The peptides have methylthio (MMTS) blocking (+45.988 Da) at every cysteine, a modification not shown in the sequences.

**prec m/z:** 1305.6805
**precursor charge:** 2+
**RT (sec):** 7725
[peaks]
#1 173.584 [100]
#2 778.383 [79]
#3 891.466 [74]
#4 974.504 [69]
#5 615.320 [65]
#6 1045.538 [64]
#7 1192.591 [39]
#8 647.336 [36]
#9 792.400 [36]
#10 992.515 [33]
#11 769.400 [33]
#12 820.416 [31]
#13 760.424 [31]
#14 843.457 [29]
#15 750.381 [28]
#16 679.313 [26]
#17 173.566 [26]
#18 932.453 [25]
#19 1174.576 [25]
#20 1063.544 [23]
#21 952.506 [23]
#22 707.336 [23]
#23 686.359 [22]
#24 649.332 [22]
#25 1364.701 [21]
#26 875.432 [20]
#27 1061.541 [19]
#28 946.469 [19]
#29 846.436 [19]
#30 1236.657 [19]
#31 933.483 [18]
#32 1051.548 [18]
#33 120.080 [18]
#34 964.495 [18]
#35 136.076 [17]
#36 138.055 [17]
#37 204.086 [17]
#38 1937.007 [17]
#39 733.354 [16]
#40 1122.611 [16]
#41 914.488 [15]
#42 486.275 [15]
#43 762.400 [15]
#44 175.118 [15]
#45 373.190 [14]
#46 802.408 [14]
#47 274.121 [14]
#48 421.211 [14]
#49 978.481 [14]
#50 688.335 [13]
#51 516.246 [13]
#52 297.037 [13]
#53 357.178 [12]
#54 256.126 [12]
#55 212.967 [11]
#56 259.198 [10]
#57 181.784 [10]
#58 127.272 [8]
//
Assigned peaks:
ion	m/z
Y immonium	136.076
y1	175.118
b4	421.211
y8	952.506
y9	1051.548
y10	1122.611
y12	1364.701
y18	1937.007
Possible peptides:
#1 VGYTPGVLTDATAELAVSLLLTTCR, 90%
PTMs: only the fixed ones
Calculated mass: 2609.3445 Da
Intensity explained: 9%
Backbone bonds with an ion: 7 of 24
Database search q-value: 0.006
Protein: Glyoxylate reductase/hydroxypyruvate reductase (Grhpr, Q91Z53)
Protein positions: 100-124
Neutral mass: 2609.346 Da

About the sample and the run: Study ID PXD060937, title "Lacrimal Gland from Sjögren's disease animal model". The sample derives from Mus musculus. Sample details: material: lacrimal gland; strain: NOR/LtJ (NOD-derived); health: Sjögren's disease model (dry eye); time: 38 weeks of age; extract: urea lysate, S-Trap tryptic digest. Enzymatic digestion was performed using trypsin. Note that the data were acquired on Orbitrap Fusion ETD with HCD fragmentation.